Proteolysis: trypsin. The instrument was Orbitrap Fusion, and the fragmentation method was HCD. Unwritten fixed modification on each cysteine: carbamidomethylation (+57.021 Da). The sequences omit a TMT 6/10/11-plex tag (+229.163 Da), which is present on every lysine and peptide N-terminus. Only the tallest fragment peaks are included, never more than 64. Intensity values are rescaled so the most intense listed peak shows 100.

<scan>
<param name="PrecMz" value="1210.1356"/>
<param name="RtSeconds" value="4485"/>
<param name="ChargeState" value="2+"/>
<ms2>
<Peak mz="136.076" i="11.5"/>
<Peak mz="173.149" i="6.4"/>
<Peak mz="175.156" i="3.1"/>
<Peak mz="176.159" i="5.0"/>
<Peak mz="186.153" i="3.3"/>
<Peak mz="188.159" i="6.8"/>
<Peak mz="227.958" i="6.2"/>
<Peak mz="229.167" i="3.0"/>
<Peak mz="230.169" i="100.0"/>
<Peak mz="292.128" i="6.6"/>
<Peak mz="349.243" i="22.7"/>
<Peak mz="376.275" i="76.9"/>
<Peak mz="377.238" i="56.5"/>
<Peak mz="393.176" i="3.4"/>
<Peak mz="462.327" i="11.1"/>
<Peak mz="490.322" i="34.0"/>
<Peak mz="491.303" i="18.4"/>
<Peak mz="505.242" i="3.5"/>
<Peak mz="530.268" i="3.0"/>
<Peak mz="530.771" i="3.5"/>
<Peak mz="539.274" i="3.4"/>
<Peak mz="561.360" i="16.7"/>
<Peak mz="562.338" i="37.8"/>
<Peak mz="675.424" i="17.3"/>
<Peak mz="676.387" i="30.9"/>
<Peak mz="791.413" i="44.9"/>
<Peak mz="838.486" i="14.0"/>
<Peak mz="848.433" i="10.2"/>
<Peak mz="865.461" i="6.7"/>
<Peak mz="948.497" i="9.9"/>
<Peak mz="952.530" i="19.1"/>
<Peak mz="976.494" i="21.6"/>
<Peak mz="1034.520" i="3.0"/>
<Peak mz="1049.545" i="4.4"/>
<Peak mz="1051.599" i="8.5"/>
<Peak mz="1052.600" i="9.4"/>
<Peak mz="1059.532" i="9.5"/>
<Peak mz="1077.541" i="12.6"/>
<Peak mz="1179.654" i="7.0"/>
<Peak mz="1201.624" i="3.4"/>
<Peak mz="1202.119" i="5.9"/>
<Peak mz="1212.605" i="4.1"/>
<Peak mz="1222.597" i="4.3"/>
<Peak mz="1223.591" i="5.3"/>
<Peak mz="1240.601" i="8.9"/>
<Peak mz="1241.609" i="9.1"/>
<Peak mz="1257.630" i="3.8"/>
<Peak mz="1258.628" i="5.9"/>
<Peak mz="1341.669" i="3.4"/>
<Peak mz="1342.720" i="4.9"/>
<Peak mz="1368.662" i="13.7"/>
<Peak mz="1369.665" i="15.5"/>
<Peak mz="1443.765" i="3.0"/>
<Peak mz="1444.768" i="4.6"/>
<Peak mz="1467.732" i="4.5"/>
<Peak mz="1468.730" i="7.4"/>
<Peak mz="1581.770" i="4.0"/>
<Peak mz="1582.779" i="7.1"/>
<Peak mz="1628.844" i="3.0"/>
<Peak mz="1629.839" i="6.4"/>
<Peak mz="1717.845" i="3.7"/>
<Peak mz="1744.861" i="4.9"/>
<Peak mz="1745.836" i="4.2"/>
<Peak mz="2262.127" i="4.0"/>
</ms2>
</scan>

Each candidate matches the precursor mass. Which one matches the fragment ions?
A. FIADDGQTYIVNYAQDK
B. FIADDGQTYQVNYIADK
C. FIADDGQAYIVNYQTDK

Best fit: B
Matched b and y ions per candidate: 15 for A, 23 for B and 11 for C.

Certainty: 99%
Peak annotations: 376.275 (y1), 491.303 (y2), 562.338 (y3), 675.424 (y4), 838.486 (y5), 952.530 (y6), 1051.599 (y7), 1179.654 (y8), 1342.720 (y9), 1443.765 (y10), 1628.844 (y12), 377.238 (b1), 490.322 (b2), 561.360 (b3), 676.387 (b4), 791.413 (b5), 848.433 (b6), 976.494 (b7), 1077.541 (b8), 1240.601 (b9), 1368.662 (b10), 1467.732 (b11), 1581.770 (b12), 1059.532 (b8-H2O), 1222.597 (b9-H2O), 349.243 (a1), 462.327 (a2), 948.497 (a7), 1049.545 (a8), 1212.605 (a9), 1201.624 (precursor-NH3^2), 292.128 (int YQ), 393.176 (int QTY), 505.242 (int YQVN), 136.076 (Y immonium), 230.169 (tag ion), 1052.600 (y7 M+1), 1202.119 (precursor-NH3^2 M+1), 1223.591 (b9-H2O M+1), 1241.609 (b9 M+1), 1369.665 (b10 M+1), 1444.768 (y10 M+1), 1468.730 (b11 M+1), 1582.779 (b12 M+1)